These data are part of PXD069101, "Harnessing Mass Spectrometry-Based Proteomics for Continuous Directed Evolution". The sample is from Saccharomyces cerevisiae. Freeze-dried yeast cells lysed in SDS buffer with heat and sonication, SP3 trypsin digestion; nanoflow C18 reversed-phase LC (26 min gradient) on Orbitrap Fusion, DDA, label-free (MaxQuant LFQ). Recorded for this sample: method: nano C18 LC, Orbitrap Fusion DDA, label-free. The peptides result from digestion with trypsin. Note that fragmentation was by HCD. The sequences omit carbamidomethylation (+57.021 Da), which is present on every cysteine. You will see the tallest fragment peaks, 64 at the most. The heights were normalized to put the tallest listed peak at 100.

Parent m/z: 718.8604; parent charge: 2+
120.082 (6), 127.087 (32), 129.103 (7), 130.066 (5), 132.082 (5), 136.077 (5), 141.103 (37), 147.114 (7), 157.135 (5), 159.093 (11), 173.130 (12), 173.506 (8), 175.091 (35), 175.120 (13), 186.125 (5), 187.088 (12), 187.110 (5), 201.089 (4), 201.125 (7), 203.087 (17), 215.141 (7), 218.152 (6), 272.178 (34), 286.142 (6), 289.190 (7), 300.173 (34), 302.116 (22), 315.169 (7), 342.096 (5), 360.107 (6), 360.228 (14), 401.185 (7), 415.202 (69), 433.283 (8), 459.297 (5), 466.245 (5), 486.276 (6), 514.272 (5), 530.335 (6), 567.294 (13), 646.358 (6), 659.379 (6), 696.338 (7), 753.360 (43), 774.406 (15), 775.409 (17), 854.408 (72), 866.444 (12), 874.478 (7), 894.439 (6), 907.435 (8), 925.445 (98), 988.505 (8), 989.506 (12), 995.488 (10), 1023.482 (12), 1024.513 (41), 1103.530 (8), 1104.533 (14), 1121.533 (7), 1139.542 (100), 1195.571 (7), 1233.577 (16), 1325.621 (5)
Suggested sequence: SINVENDTFIER (toss-up)
Measured neutral mass: 1435.706 Da
Annotation:
ion	m/z
y1	175.120
y7	894.439
y8	1023.482
b2	201.125
b3	315.169
y9-H2O	1104.533
a2	173.130
F immonium	120.082